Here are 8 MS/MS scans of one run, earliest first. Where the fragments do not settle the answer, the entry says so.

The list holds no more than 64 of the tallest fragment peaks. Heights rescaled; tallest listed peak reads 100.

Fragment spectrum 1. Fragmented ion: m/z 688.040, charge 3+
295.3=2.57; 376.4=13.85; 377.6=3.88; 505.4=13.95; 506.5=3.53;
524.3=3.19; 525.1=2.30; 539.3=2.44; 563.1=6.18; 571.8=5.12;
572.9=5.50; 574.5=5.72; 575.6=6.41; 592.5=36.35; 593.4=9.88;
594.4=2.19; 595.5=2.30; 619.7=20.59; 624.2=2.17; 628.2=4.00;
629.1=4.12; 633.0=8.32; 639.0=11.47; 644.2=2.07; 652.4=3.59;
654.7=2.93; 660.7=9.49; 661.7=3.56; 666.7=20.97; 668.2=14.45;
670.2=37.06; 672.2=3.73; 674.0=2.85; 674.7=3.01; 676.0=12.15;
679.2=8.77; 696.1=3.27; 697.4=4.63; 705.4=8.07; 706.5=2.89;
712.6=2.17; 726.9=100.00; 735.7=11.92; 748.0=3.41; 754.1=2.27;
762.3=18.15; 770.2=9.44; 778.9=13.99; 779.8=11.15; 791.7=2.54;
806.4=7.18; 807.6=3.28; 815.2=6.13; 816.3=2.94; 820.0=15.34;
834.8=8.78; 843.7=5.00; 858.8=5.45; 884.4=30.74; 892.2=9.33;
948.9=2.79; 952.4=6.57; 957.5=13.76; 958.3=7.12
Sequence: (+229.16)-QYM(+15.99)FPETLTISEK(+229.16) with an M+1 precursor [near certain]
Ions assigned: y1 at 376.4; y1 isotope at 377.6; y2 at 505.4; y2 isotope at 506.5; b7 2+ at 571.8; y3 at 592.5; y3 isotope at 593.4; b9-H2O 2+ at 670.2; b9 2+ at 679.2; y4 at 705.4; y4 isotope at 706.5; b10 2+ at 735.7; b11-H2O 2+ at 770.2; b11 2+ at 778.9

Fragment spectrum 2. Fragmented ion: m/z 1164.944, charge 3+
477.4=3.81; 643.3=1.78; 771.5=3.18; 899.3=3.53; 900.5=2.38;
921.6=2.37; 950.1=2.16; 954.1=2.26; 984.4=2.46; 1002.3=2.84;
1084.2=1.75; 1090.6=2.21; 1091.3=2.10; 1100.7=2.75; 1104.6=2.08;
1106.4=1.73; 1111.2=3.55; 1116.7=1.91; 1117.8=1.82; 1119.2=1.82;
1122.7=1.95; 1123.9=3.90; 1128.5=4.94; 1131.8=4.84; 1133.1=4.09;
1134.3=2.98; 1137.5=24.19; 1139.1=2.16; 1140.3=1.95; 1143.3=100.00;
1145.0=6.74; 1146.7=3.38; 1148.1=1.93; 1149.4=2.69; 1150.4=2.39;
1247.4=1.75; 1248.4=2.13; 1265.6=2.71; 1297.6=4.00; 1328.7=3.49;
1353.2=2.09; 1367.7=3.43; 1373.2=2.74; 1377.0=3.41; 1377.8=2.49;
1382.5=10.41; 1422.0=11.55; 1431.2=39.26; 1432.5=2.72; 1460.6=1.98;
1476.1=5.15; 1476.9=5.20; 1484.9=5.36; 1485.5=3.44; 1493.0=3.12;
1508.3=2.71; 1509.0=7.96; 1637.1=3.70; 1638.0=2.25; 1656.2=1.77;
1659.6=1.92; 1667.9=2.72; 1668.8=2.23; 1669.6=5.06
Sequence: (+229.16)-DNLAQQSFNM(+15.99)EQANYTIQSLK(+229.16)DTK(+229.16) with an M+2 precursor [likely] / (+229.16)-DNLAQQSFN(+0.98)M(+15.99)EQANYTIQSLK(+229.16)DTK(+229.16) with an M+1 precursor [long shot]
Deamidation and a 13C precursor both add about 1 Da.
Ions assigned (best match): b4 at 643.3; b5 at 771.5; b6 at 899.3; b6 isotope at 900.5; y13 2+ at 984.4

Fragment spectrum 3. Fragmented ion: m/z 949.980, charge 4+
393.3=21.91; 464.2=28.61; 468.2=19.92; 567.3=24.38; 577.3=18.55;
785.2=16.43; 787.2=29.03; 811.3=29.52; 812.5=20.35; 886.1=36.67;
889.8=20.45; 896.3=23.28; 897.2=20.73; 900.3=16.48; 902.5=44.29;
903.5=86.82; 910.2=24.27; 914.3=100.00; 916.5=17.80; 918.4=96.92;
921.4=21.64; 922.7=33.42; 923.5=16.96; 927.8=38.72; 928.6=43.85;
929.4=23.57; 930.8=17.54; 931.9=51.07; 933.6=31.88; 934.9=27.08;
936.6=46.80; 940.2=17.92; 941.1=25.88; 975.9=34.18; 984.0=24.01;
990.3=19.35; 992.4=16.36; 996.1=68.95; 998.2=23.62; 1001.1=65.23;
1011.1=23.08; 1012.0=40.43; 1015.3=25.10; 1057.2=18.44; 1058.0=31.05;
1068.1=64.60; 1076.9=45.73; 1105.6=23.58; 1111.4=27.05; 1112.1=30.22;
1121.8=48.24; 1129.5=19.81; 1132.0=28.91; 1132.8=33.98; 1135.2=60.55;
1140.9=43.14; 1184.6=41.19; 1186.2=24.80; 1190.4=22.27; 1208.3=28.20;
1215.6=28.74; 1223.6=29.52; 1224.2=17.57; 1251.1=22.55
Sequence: (+229.16)-GDEQQVESM(+15.99)TPK(+229.16)PVLQEENNQESFIAFAR with an M+1 precursor [very likely] / (+229.16)-GDEQQVESMTP(+15.99)K(+229.16)PVLQEENNQESFIAFAR with an M+1 precursor [long shot]
Too few site-determining ions to place the modification firmly.
Ions assigned (best match): y3 at 393.3; y4 at 464.2; y5 at 577.3; y7 at 811.3; y8-NH3 at 923.5; y22 3+ at 927.8; b14 2+ at 1001.1; b7 at 1015.3; b15 2+ at 1058.0; b16 2+ at 1121.8; b17 2+ at 1186.2; y19 2+ at 1223.6; b18 2+ at 1251.1

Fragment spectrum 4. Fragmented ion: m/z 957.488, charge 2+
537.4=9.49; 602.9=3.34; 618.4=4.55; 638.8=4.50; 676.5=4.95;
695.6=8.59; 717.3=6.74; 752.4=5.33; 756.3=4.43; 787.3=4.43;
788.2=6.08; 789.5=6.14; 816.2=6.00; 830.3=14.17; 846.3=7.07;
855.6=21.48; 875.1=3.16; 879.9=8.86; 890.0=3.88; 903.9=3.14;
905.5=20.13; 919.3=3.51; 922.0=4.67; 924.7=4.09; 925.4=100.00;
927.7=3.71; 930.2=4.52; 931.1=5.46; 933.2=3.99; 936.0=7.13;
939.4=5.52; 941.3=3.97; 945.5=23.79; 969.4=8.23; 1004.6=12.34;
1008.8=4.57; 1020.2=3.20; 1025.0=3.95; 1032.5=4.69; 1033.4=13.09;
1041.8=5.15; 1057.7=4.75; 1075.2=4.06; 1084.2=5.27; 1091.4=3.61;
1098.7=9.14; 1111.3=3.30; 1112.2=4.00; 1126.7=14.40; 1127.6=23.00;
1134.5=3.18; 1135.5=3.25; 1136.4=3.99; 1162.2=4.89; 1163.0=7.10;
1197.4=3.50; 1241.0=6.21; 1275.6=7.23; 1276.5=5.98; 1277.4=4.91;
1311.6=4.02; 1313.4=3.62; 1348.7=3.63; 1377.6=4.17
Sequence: (+229.16)-MVSAVLN(+0.98)GM(+15.99)LDQSFR [toss-up]
Ions assigned: y4 at 537.4; b4 at 618.4; b5 at 717.3; b6 at 830.3; b7 at 945.5; y8 at 969.4; b11 at 1377.6

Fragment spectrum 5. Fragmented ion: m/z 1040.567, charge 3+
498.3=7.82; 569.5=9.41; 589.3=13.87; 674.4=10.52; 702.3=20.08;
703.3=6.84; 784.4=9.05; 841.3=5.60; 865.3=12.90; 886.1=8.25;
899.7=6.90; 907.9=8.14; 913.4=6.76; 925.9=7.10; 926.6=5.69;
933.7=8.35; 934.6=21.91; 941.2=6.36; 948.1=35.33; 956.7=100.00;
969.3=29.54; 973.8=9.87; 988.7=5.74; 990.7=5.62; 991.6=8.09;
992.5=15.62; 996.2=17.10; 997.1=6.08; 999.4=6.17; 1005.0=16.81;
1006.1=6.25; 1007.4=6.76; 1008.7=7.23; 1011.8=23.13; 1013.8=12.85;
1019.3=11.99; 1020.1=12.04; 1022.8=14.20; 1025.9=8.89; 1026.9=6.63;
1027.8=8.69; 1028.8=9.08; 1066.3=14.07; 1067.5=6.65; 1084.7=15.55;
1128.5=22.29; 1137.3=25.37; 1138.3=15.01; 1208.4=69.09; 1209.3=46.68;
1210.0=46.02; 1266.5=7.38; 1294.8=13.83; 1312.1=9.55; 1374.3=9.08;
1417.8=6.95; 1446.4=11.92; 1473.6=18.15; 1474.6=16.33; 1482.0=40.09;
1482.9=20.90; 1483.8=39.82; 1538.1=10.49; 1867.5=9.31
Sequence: (+229.16)-GSGTGIYSNAAPPPVTYQGNLYR(+28.03)PLLR [long shot]
Ions assigned: y4 at 498.3; b5 at 589.3; b6 at 702.3; b6 isotope at 703.3; b16-H2O 2+ at 841.3; b7 at 865.3; y15 2+ at 907.9; y16 2+ at 956.7; y17 2+ at 992.5; b18 2+ at 996.2; y18 2+ at 1027.8; b9 at 1066.3; b9 isotope at 1067.5; y19 2+ at 1084.7; y20 2+ at 1128.5; b10 at 1137.3; b10 isotope at 1138.3; b11 at 1208.4; b11 isotope at 1209.3; y22 2+ at 1266.5; y23 2+ at 1294.8; b23 2+ at 1312.1; b26 2+ at 1473.6

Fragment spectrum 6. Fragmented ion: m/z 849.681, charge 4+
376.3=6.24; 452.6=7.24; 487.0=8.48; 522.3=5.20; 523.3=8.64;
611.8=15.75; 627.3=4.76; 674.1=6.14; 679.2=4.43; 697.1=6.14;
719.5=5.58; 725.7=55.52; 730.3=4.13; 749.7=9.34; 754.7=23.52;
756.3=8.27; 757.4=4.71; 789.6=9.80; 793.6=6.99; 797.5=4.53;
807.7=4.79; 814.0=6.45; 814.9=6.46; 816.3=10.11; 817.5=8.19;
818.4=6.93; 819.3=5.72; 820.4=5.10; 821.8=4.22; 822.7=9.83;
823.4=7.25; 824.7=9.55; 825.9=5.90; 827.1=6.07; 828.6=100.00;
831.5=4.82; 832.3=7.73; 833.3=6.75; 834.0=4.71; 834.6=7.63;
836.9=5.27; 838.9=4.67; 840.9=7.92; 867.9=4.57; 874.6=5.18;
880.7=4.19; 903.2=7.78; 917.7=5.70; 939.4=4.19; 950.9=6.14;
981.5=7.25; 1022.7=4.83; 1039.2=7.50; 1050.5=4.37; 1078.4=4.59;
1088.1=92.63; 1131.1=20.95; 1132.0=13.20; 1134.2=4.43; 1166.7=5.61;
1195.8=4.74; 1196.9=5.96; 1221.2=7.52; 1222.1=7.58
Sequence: (+229.16)-YYAEM(+15.99)C(+57.02)ASPDQSDTALLEEELK(+229.16)K(+229.16) with an M+1 precursor [near certain]
Ions assigned: b3 at 627.3; y15 3+ at 725.7; y16 3+ at 754.7; b4 at 756.3; b4 isotope at 757.4; b12 2+ at 824.7; y3-H2O at 828.6; b5 at 903.2; y13 2+ at 981.5; y15 2+ at 1088.1; y16 2+ at 1131.1; y17 2+ at 1166.7

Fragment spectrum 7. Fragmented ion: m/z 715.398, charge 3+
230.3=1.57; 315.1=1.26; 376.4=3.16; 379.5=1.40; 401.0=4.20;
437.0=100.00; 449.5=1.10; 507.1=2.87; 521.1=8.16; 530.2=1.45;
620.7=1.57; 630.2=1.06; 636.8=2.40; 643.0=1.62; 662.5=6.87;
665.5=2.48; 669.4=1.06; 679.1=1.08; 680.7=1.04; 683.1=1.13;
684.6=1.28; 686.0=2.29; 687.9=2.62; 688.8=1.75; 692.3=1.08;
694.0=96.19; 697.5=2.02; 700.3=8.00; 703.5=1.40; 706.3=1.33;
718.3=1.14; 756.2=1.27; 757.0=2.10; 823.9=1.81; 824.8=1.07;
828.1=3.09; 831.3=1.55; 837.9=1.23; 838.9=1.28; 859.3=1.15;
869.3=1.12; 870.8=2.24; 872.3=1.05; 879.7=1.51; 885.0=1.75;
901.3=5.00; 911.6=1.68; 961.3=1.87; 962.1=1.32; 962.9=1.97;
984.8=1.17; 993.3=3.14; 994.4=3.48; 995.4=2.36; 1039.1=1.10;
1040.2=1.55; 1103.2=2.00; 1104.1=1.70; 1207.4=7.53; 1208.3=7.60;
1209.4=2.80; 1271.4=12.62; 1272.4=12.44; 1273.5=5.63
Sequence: (+229.16)-IGK(+229.16)DPAPFNLYM(+15.99)FR with an M+1 precursor [near certain]
Ions assigned: b4 2+ at 437.0; b6 2+ at 521.1; y10 2+ at 636.8; y11 2+ at 694.0; b9 2+ at 700.3; y13 2+ at 901.3; y10 at 1271.4; y10 isotope at 1272.4

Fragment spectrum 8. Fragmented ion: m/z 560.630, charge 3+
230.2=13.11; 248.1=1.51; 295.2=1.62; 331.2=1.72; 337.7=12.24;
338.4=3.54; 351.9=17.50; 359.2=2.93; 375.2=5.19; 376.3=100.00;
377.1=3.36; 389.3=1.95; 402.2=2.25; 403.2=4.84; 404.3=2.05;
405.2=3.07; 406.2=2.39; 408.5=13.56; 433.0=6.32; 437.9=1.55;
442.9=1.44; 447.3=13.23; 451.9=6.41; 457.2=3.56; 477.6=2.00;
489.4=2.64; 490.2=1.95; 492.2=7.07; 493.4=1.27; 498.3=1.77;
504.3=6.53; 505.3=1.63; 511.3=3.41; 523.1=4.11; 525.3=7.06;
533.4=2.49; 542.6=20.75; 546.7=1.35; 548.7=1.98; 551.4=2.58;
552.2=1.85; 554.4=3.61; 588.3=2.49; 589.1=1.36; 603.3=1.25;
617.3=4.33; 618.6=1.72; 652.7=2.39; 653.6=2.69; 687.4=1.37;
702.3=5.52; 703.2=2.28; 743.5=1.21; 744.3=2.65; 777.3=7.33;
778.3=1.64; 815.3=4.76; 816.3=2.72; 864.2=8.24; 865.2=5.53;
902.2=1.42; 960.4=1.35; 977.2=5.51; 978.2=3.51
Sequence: (+229.16)-DM(+15.99)PLLSC(+57.02)LESLR with an M+1 precursor [very likely]
Ions assigned: b4 2+ at 351.9; y3 at 375.2; b5 2+ at 408.5; y8 2+ at 489.4; b2 at 492.2; b2 isotope at 493.4; y4 at 504.3; y4 isotope at 505.3; b8 2+ at 588.3; y5 at 617.3; b9 2+ at 652.7; b4 at 702.3; b4 isotope at 703.2; y6 at 777.3; y6 isotope at 778.3; b5 at 815.3; b5 isotope at 816.3; y7 at 864.2; y7 isotope at 865.2

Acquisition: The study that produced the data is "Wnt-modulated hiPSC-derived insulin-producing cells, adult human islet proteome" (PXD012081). Material from Homo sapiens was analysed. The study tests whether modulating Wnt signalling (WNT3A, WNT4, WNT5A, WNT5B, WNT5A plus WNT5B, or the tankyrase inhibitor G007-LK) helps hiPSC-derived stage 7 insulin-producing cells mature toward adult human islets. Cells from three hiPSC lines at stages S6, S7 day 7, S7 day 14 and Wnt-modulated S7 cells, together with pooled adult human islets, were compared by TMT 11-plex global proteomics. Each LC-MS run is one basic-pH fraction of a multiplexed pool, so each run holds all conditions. Conditions of this sample: run type: fraction series; material: hiPSC-derived pancreatic endocrine cells and adult pancreatic islets (mixed in TMT pool); extract: basic pH reversed-phase peptide fraction. For digestion, trypsin was used. The fragmentation method was CID, and the measurements were made on Orbitrap Fusion. The fragment scans are low resolution (about ±0.5 m/z).